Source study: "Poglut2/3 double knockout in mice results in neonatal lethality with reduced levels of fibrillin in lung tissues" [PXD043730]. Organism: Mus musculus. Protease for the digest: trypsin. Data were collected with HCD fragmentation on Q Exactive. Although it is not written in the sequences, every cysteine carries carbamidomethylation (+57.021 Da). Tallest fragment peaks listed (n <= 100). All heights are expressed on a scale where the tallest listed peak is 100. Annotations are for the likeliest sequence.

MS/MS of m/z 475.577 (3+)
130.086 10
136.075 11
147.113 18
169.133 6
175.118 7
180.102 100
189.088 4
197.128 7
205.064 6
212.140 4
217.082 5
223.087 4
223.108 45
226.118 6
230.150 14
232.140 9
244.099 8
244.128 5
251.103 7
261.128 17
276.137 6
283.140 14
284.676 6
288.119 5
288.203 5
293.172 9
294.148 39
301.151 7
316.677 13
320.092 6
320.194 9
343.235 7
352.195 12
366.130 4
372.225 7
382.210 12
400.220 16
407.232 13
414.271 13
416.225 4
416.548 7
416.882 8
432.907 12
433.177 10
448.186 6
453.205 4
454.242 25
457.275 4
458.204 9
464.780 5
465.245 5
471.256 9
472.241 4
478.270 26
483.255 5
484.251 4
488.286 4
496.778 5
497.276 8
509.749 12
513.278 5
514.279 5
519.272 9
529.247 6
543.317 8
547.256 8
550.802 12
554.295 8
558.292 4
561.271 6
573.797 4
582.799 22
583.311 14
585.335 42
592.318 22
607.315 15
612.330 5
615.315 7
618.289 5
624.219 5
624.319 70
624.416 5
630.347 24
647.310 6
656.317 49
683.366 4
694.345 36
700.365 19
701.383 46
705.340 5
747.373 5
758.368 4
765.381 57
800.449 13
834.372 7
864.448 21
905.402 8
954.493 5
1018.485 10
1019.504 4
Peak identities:
147.113: y1 +K
294.148: y2 +M[+15.9949]
407.232: y3 +L
478.270: y4 +A
607.315: y5 +E
694.345: y6 +S
765.381: y7 +A
864.448: y8 +V
496.778: y9²⁺ +K
554.295: y10²⁺ +D
582.799: y11²⁺ +G
656.317: y12²⁺ +M[+15.9949]
261.128: b2 +IM[+15.9949]
433.177: b4 +GD
561.271: b5 +K
1018.485: b10
509.749: b10²⁺
130.086: y1-NH3
230.150: y2-CH4SO
276.137: y2-H2O
343.235: y3-CH4SO
414.271: y4-CH4SO
543.317: y5-CH4SO
630.347: y6-CH4SO
701.383: y7-CH4SO
747.373: y7-H2O
800.449: y8-CH4SO
464.780: y9-CH4SO²⁺
550.802: y11-CH4SO²⁺
573.797: y11-H2O²⁺
624.319: y12-CH4SO²⁺
647.310: y12-H2O²⁺
197.128: b2-CH4SO
497.276: b5-CH4SO
954.493: b10-CH4SO
454.242: parent-CH4SO³⁺
288.119: int. ASE
301.151: int. GDK
320.092: int. M[+15.9949]GD
400.220: int. GDKV
448.186: int. M[+15.9949]GDK
First choice: IM[+15.9949]GDKVASEALM[+15.9949]K
Posterior probability: 99%
Modified residues: oxidation on M2 and oxidation on M12 | Molecular formula: C59H105N15O21S2 | Calculated monoisotopic mass: 1423.7051 Da | Explained intensity: 54% | Bond coverage: 12 of 12 | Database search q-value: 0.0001 | From protein: Periostin (Postn, Q62009) | Species: Mus musculus | Residues the ladder does not order: none